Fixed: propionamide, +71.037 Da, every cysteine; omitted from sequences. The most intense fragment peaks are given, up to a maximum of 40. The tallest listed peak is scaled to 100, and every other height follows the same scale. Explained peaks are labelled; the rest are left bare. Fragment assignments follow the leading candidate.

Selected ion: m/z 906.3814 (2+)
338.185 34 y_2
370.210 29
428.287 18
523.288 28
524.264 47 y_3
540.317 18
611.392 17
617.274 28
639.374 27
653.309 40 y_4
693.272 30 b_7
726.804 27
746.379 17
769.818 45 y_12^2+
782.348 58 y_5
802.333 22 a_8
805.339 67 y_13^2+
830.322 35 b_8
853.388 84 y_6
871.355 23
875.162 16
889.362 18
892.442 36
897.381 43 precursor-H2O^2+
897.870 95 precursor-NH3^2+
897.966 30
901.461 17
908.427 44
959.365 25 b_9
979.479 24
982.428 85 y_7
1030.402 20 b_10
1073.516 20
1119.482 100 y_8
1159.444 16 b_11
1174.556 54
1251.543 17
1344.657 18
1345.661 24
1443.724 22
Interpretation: AMASSNMHEAEEWYR, probability 0.99
Mods: none | Chemical formula: C76H110N22O26S2 | Theoretical neutral mass: 1810.7403 Da | Precursor mass error: +4.4 ppm | Explained intensity: 60% | Bond coverage: 9 of 14 | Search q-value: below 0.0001 | Source protein: Glial fibrillary acidic protein (GFAP, P14136) | Protein positions: 244-258 | Precursor neutral mass: 1810.748 Da

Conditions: Source species: Homo sapiens. Experimental condition: material: cerebral cortex; clinical group: Alzheimer disease; extract: sarkosyl-insoluble fraction. The peptides result from digestion with trypsin. Measured on timsTOF Pro.